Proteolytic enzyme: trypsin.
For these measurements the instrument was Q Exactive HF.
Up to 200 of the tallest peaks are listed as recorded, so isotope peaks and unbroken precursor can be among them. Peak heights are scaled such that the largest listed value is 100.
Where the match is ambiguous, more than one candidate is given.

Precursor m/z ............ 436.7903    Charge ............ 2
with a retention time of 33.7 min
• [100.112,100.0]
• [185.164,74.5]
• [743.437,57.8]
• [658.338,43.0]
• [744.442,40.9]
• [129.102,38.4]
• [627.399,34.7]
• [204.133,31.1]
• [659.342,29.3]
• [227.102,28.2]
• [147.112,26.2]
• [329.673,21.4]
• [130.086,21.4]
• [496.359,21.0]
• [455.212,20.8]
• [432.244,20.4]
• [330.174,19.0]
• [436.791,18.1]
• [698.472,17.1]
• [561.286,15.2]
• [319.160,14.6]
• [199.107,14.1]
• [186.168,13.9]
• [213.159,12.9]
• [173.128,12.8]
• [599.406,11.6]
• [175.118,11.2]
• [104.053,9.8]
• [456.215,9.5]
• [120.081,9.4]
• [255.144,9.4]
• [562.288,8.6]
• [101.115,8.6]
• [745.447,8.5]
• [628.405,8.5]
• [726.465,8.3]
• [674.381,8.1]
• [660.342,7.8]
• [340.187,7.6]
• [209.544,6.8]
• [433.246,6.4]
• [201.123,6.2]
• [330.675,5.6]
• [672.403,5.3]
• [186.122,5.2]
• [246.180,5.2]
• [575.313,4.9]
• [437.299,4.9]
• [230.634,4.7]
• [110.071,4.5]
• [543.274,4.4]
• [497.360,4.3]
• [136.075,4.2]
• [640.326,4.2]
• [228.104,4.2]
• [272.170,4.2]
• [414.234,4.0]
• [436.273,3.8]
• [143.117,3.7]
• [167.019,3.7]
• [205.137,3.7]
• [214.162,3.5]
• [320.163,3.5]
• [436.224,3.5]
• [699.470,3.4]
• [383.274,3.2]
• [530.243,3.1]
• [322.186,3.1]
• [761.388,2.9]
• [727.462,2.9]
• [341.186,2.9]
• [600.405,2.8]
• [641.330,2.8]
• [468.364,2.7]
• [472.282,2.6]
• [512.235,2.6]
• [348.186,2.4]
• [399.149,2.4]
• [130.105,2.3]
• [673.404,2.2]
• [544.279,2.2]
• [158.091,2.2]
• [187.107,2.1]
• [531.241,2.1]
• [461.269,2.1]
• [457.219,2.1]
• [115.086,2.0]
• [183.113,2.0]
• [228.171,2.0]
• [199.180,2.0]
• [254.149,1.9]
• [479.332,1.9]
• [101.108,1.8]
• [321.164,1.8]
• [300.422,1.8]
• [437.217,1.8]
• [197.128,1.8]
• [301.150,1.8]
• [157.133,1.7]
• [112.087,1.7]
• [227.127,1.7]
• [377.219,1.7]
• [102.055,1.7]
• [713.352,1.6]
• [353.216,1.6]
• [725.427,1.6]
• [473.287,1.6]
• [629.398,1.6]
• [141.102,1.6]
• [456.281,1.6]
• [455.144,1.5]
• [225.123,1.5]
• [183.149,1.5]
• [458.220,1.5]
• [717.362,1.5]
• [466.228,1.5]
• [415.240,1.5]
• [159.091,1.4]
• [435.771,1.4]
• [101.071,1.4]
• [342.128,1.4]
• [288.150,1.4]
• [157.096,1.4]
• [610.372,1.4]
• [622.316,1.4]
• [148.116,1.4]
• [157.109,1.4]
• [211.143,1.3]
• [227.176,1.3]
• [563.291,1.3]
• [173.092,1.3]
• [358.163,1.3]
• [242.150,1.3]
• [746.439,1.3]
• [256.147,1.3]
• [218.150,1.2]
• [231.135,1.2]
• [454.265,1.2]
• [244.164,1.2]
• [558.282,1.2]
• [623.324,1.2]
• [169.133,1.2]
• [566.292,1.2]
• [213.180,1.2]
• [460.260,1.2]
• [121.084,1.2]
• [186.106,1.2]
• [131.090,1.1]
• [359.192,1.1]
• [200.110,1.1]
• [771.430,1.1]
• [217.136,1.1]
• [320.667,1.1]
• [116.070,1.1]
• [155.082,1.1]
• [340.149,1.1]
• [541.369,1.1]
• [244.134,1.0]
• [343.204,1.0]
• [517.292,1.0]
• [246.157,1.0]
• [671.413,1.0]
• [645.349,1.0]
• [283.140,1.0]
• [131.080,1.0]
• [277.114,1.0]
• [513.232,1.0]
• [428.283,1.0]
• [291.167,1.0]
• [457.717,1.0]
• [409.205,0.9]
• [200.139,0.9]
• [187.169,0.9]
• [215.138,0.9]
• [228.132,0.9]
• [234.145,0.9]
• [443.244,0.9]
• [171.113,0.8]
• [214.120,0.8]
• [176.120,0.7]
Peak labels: 147.112 = y1 +K; 246.180 = y2 +V; 377.219 = y3 +M; 383.274 = b3 +RIL; 496.359 = b4 +L; 627.399 = b5 +M; 726.465 = b6 +V; 129.102 = y1-H2O; 130.086 = y1-NH3; 228.171 = y2-H2O; 479.332 = b4-NH3; 610.372 = b5-NH3; 468.364 = a4; 599.406 = a5; 698.472 = a6; 436.791 = precursor²⁺; 101.108 = imm(K); 104.053 = imm(M); 112.087 = imm(R-NH3); 130.105 = y1-H2O M+1; 131.090 = y1-NH3 M+1; 148.116 = y1 M+1; 497.360 = b4 M+1; 600.405 = a5 M+1; 628.405 = b5 M+1; 699.470 = a6 M+1; 727.462 = b6 M+1
Candidates, best first: {"RILLMVK": 0.95}
Molecular formula: C40H77N11O8S; Precursor error: -1.9 ppm; Cleavages seen: 4 of 6; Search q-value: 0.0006; Precursor neutral mass: 871.566 Da; Residues whose order the peaks leave open: R1-L3